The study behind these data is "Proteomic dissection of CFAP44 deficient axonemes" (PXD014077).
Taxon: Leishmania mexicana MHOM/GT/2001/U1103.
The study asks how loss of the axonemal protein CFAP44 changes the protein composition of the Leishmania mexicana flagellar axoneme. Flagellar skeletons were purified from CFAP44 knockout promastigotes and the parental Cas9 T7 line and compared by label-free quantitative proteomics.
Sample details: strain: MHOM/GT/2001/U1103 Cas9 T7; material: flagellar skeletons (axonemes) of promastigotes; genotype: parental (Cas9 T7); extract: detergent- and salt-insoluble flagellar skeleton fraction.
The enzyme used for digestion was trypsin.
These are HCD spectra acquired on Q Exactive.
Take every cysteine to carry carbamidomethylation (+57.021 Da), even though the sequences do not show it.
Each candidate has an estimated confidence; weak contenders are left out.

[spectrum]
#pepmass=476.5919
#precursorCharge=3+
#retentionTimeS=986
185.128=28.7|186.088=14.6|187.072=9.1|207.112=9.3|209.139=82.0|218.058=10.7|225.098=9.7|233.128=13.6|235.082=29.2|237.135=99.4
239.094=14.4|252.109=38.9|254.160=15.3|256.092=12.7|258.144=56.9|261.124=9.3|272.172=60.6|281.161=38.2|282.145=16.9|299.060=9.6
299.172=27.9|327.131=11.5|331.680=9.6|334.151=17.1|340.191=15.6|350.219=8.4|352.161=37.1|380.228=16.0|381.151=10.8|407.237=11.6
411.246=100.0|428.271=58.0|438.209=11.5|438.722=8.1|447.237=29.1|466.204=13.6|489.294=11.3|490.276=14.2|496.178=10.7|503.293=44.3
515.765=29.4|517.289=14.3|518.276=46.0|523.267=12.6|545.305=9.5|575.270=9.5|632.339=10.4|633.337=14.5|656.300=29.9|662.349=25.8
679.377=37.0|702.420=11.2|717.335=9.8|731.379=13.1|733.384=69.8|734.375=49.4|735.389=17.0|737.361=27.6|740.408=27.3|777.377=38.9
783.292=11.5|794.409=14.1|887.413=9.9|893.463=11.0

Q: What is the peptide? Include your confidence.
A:
- QGLVHVDNHPRR [firm]

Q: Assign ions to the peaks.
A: 186.088: b2, 281.161: b3-18, 282.145: b3-17, 299.172: b3, 331.680: y5-17^2+, 340.191: y5^2+, 350.219: int. LVH, 352.161: int. HVD, 380.228: b4-18, 407.237: int. GLVH, 411.246: y3-17, 428.271: y3, 438.722: y7-17^2+, 447.237: y7^2+, 466.204: int. HVDN, 515.765: y8^2+, 517.289: b5-18, 518.276: b5-17, 662.349: y5-17, 679.377: y5, 731.379: b7-18, 777.377: y6-17, 794.409: y6, 893.463: y7

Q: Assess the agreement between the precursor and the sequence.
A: The theoretical value, m/z 476.5920, yields a relative error of -0.2 ppm.

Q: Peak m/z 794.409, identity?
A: mz=794.409; ion=y6; description=the last 6 residues (DNHPRR), charge 1+

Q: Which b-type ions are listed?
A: b2 and b3.